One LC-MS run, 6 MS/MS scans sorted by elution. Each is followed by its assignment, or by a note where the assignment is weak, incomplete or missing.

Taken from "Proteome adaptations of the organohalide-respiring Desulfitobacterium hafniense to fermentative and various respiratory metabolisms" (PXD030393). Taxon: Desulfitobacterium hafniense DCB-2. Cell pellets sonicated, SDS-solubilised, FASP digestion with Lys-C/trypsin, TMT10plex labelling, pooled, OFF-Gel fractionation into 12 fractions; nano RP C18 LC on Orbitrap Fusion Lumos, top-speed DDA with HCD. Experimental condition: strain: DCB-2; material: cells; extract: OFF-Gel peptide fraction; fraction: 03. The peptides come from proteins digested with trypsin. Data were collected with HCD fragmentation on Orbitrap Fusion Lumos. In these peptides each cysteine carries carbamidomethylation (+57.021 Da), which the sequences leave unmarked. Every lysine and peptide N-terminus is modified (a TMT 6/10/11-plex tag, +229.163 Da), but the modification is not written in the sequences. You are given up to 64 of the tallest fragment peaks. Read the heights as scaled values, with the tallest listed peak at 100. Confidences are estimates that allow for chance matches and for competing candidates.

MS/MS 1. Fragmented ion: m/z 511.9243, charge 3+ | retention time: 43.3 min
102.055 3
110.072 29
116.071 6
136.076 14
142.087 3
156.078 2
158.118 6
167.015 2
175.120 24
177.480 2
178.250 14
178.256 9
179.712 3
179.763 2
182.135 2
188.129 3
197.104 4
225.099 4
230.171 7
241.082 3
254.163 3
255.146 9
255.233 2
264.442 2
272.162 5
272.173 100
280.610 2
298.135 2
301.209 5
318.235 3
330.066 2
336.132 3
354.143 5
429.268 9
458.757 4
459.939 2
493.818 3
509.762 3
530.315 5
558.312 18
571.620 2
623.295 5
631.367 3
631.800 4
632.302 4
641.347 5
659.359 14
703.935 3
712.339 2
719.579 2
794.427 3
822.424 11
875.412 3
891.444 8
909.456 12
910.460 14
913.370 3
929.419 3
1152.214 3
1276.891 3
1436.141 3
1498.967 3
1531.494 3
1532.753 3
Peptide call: AQETYSHTDPR - 99%
Formula: C62[13C]4H101N18[15N]O23
Bond coverage: 8 of 10
Protein match: Alanine--glyoxylate transaminase (Dhaf_4850, B8G0A9)
Position in protein: 24-34
Residues whose order the peaks leave open: H7-D9
Peak identities: {"Imm-E": 102.055, "Imm-H": 110.072, "Imm-Y": 136.076, "y1": 175.120, "SH-28 internal": 197.104, "SH internal": 225.099, "intact tag": 230.171, "y2-18": 254.163, "y2-17": 255.146, "y2": 272.173, "b1": 301.209, "HTD-18 internal": 336.132, "HTD internal": 354.143, "b2": 429.268, "a3": 530.315, "b3": 558.312, "a4": 631.367, "b9^2+": 631.800, "b9^2+ isotope": 632.302, "b4-18": 641.347, "b4": 659.359, "y6": 712.339, "a5": 794.427, "b5": 822.424, "y7": 875.412, "b6-18": 891.444, "b6": 909.456, "b6 isotope": 910.460}

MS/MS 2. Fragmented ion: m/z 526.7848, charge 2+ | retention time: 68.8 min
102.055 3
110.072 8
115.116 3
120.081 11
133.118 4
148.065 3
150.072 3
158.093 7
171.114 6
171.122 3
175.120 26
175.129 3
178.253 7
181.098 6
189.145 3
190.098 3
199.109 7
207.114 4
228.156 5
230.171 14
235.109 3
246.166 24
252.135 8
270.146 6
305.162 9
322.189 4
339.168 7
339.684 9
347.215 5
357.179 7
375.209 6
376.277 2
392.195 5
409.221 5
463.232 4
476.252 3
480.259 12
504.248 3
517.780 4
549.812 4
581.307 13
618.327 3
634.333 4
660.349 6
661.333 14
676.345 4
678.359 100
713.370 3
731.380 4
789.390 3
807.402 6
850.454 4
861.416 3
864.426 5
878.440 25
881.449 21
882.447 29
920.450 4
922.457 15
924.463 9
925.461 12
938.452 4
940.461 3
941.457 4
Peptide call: unassigned

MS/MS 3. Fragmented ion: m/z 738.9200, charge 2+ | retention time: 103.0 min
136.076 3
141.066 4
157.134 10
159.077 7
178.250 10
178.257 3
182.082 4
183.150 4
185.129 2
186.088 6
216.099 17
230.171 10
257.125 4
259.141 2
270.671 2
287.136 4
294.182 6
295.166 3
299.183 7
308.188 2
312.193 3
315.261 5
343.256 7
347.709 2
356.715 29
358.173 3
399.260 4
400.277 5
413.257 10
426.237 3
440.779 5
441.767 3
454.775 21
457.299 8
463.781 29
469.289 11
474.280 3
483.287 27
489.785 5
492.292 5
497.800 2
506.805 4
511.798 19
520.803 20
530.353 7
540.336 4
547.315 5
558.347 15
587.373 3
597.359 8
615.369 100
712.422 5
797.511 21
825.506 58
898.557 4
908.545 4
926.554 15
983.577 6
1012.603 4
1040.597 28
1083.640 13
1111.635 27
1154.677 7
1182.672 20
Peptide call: IGGTGPLTGGAAIY - 99%
Formula: C64[13C]4H110N15[15N]O20
Bond coverage: 13 of 13
Protein match: Extracellular ligand-binding receptor (Dhaf_4926, B8G0I4)
Position in protein: 49-62
Residues whose order the peaks leave open: none
Peak identities: {"Imm-Y": 136.076, "GT-18 internal": 141.066, "AI-28 internal": 157.134, "GT internal": 159.077, "y1": 182.082, "AI internal": 185.129, "GGA internal": 186.088, "GGT internal": 216.099, "intact tag": 230.171, "GGAA internal": 257.125, "TGGA internal": 287.136, "PLT-18 internal": 294.182, "y2": 295.166, "PLT internal": 312.193, "a1": 315.261, "b1": 343.256, "b2": 400.277, "PLTGG internal": 426.237, "b3": 457.299, "a4": 530.353, "b4-18": 540.336, "b4": 558.347, "a5": 587.373, "b5-18": 597.359, "b5": 615.369, "b6": 712.422, "a7": 797.511, "b7": 825.506, "a8": 898.557, "b8-18": 908.545, "b8": 926.554, "b9": 983.577, "a10": 1012.603, "b10": 1040.597, "a11": 1083.640, "b11": 1111.635, "a12": 1154.677, "b12": 1182.672}

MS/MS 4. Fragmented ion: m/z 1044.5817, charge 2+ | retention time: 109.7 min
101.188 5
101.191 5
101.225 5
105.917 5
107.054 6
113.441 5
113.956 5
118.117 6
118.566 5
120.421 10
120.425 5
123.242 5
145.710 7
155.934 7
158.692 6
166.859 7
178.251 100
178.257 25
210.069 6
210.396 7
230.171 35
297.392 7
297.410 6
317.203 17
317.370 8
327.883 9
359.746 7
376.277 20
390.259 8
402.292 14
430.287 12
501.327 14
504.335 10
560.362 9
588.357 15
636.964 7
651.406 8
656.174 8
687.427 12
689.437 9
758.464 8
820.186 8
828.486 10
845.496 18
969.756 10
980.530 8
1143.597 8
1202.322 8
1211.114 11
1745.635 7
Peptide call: SLASVASVYAEEFQK via the M+1 peak - 99%
Formula: C89[13C]8H153N19[15N]2O29
Bond coverage: 12 of 14
Protein match: ATP-dependent helicase/nuclease subunit A (addA, B8FXD7)
Position in protein: 641-655
Residues whose order the peaks leave open: A10-E12
Peak identities: {"intact tag": 230.171, "b1": 317.203, "y1": 376.277, "a2": 402.292, "b2": 430.287, "b3": 501.327, "y2": 504.335, "a4": 560.362, "b4": 588.357, "y3": 651.406, "b5": 687.427, "b6": 758.464, "b7": 845.496, "y6": 980.530, "y7": 1143.597}

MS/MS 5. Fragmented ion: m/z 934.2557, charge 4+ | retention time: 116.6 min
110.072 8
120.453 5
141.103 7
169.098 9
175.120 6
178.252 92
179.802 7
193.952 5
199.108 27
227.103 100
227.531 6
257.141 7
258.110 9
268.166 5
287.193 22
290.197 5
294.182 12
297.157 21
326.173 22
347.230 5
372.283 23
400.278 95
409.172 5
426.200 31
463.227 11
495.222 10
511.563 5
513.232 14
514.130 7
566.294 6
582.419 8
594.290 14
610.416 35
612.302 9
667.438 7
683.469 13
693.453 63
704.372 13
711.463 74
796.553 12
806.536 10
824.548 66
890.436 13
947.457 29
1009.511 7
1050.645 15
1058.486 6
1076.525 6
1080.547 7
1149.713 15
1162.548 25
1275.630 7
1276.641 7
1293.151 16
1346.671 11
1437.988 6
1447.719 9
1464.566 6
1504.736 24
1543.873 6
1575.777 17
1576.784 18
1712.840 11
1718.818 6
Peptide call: GIPITLPEVPAQESVIFHAGTALSQGGELQSSGGR via the M+1 peak - 99%
Formula: C161[13C]4H267N44[15N]O53
Bond coverage: 19 of 34
Protein match: Phosphoribosylamine--glycine ligase (purD, B8FP07)
Position in protein: 344-378
Residues whose order the peaks leave open: P3-I4, P7-E8, P10-F17, S24-Q25, G27-E28, L29-Q30, S31-G34
Peak identities: {"Imm-H": 110.072, "PA-28 internal": 141.103, "PA internal": 169.098, "y1": 175.120, "PE-28 internal": 199.108, "PE internal": 227.103, "QE internal": 258.110, "VPA internal": 268.166, "b1": 287.193, "PAQ internal": 297.157, "PEV internal": 326.173, "a2": 372.283, "b2": 400.278, "PAQE internal": 426.200, "y5": 463.227, "PAQES internal": 513.232, "a4": 582.419, "b4": 610.416, "PAQESV internal": 612.302, "a5": 683.469, "b5-18": 693.453, "y7": 704.372, "b5": 711.463, "a6": 796.553, "b6-18": 806.536, "b6": 824.548, "y9": 890.436, "y10": 947.457, "b8": 1050.645, "y11-17": 1058.486, "b9": 1149.713, "y12": 1162.548, "y13": 1275.630, "y13 isotope": 1276.641, "y14": 1346.671, "y15": 1447.719, "y16": 1504.736, "y17": 1575.777, "y17 isotope": 1576.784, "y18": 1712.840}

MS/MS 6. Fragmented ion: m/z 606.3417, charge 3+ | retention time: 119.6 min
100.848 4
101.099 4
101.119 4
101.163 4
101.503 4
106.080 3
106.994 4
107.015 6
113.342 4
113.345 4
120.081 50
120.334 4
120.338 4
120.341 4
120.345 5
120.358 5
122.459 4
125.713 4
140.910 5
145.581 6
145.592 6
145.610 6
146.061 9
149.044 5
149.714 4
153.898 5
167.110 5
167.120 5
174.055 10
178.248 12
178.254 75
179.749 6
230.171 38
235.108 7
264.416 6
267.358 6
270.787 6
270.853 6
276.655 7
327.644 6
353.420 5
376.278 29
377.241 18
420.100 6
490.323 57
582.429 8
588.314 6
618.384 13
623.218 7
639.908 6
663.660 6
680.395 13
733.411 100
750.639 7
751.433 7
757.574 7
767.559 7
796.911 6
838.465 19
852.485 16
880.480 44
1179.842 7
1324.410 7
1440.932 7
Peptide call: FLQDFVSAW(+3.99)NK - 90%
Formula: C80[13C]8H131N17[15N]2O22
Bond coverage: 9 of 10
Protein match: Catalase-peroxidase (katG, Q24YU1)
Position in protein: 710-720
Residues whose order the peaks leave open: W9-N10
Peak identities: {"Imm-F": 120.081, "intact tag": 230.171, "y1": 376.278, "b1": 377.241, "b2": 490.323, "b3": 618.384, "y3": 680.395, "b4": 733.411, "y4": 751.433, "y5": 838.465, "a5": 852.485, "b5": 880.480}